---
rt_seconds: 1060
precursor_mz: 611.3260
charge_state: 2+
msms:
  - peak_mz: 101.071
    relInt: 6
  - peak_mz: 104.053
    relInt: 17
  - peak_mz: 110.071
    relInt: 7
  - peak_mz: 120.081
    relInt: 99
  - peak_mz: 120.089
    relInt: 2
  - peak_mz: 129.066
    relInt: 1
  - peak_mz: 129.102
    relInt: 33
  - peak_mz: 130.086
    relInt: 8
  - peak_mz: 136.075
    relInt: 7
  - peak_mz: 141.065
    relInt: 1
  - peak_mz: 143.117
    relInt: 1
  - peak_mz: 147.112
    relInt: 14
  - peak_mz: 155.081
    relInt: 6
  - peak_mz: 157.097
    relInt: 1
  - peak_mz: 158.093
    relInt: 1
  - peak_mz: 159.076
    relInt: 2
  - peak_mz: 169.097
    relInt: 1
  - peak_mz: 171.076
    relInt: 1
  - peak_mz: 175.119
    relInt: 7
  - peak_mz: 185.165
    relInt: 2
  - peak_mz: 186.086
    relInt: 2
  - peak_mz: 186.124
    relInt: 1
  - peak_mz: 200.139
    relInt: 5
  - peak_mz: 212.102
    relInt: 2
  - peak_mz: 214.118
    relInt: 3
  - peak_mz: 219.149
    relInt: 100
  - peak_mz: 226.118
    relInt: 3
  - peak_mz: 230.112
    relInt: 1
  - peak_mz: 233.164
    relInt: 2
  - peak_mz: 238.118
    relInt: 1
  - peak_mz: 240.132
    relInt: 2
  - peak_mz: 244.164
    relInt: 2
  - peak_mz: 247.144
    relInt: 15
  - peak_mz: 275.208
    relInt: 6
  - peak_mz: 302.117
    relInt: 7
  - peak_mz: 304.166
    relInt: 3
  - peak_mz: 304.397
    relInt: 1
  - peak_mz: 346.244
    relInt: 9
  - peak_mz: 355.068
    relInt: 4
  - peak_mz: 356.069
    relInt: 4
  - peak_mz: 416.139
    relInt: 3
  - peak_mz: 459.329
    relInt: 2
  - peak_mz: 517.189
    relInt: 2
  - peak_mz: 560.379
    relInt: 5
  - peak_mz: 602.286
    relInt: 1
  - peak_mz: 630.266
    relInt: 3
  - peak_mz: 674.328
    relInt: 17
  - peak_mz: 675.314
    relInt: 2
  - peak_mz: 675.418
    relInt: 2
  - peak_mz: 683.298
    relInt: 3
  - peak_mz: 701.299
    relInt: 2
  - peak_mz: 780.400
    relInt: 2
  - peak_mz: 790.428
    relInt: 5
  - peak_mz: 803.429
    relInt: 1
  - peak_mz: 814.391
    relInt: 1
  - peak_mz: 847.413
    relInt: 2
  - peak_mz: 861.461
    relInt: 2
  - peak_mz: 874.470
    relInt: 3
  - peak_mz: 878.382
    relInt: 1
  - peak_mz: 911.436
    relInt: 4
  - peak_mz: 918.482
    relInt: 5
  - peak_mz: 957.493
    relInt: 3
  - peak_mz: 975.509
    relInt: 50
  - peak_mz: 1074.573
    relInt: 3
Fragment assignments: {"147.112": "y1 +K", "275.208": "y2 +K", "346.244": "y3 +A", "459.329": "y4 +I", "560.379": "y5 +T", "790.428": "y7 +DD", "861.461": "y8 +A", "918.482": "y9 +G", "975.509": "y10 +G", "1074.573": "y11 +V", "247.144": "b2 +FV", "304.166": "b3 +G", "129.102": "y1-H2O", "130.086": "y1-NH3", "957.493": "y10-H2O", "219.149": "a2", "101.071": "int. GA-CO", "129.066": "int. GA", "157.097": "int. VG", "186.086": "int. GGA", "200.139": "int. AK", "214.118": "int. VGG", "120.081": "imm. F"}
Putative peptide: FVGGADDTIAKK (0.99)
PTMs: none
Formula: C54H88N14O18
Calculated monoisotopic mass: 1220.6401 Da
Precursor mass error: -2.2 ppm
Intensity explained: 74%
Backbone bonds with an ion: 10 of 11
From protein: Glutaredoxin domain-containing protein (PCOR1329_LOCUS28774, A0ABN9SDS7)
Protein positions: 82-93

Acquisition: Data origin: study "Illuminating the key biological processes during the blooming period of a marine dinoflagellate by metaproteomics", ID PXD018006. The sample was obtained from Prorocentrum donghaiense. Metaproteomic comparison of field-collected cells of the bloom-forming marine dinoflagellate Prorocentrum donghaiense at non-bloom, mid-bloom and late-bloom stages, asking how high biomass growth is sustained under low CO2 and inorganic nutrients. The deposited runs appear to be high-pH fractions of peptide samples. Experimental condition: material: cells (field phytoplankton); setting: coastal sea, dinoflagellate bloom area; extract: tryptic peptides, high-pH reversed-phase fraction. The peptides result from digestion with trypsin. Acquisition: HCD on Q Exactive HF.